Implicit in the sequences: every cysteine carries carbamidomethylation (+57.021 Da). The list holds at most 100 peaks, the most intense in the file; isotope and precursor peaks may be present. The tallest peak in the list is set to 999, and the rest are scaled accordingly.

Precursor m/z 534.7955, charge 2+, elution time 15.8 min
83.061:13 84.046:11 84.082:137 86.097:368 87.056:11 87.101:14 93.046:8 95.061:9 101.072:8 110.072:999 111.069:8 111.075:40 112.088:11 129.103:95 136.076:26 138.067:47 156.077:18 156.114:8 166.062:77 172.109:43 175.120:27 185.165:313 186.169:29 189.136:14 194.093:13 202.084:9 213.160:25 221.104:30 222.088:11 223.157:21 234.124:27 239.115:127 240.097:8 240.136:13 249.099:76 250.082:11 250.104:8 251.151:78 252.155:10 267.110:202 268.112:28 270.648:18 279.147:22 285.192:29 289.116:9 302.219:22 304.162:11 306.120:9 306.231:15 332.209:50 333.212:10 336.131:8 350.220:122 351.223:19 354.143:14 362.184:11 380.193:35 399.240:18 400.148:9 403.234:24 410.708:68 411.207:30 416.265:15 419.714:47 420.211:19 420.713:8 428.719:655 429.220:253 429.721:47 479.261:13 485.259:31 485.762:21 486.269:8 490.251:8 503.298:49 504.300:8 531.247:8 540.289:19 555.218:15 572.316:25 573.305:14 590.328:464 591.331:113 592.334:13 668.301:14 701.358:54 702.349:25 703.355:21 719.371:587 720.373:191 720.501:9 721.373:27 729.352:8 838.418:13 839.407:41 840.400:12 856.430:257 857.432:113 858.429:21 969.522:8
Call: VIHESSNLR[Methyl]
How sure: 90%
Theoretical neutral mass: 1067.5724 Da
Error: +3.8 ppm
Backbone bonds with an ion: 8 of 8
Stretches of unproven order: none
What each peak is:
m/z 189.136: y1+
m/z 302.219: y2+
m/z 416.265: y3+
m/z 503.298: y4+
m/z 590.328: y5+
m/z 719.371: y6+
m/z 856.430: y7+
m/z 428.719: y7++
m/z 969.522: y8+
m/z 485.259: y8++
m/z 213.160: b2+
m/z 350.220: b3+
m/z 479.261: b4+
m/z 240.136: b4++
m/z 172.109: y1-NH3+
m/z 285.192: y2-NH3+
m/z 399.240: y3-NH3+
m/z 572.316: y5-H2O+
m/z 573.305: y5-NH3+
m/z 701.358: y6-H2O+
m/z 702.349: y6-NH3+
m/z 838.418: y7-H2O+
m/z 839.407: y7-NH3+
m/z 419.714: y7-H2O++
m/z 332.209: b3-H2O+
m/z 185.165: a2+
m/z 202.084: SN internal
m/z 223.157: IH-CO internal
m/z 239.115: HE-CO internal
m/z 249.099: HE-H2O internal
m/z 251.151: IH internal
m/z 267.110: HE internal
m/z 289.116: SSN internal
m/z 336.131: HES-H2O internal
m/z 354.143: HES internal
m/z 362.184: IHE-H2O internal
m/z 380.193: IHE internal
m/z 84.046: imm(E-H2O)
m/z 86.097: imm(L/I)
m/z 87.056: imm(N)
m/z 110.072: imm(H)
m/z 87.101: imm(L/I) iso1
m/z 111.075: imm(H) iso1
m/z 186.169: a2+ iso1
m/z 250.104: HE-H2O internal iso1
m/z 252.155: IH internal iso1
m/z 268.112: HE internal iso1
m/z 333.212: b3-H2O+ iso1
m/z 351.223: b3+ iso1
m/z 420.211: y7-H2O++ iso1
m/z 420.713: y7-H2O++ iso2
m/z 429.220: y7++ iso1
m/z 429.721: y7++ iso2
m/z 485.762: y8++ iso1
m/z 504.300: y4+ iso1
m/z 591.331: y5+ iso1
m/z 592.334: y5+ iso2
m/z 703.355: y6-NH3+ iso1
m/z 720.373: y6+ iso1
m/z 721.373: y6+ iso2
m/z 857.432: y7+ iso1
m/z 858.429: y7+ iso2

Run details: The study covers Candidatus Kuenenia stuttgartensis and Candidatus Brocadia sapporoensis. Sample details: material: enrichment culture biomass. The proteins underwent trypsin digestion. The mass spectrometer used was Q Exactive, with HCD as the fragmentation method.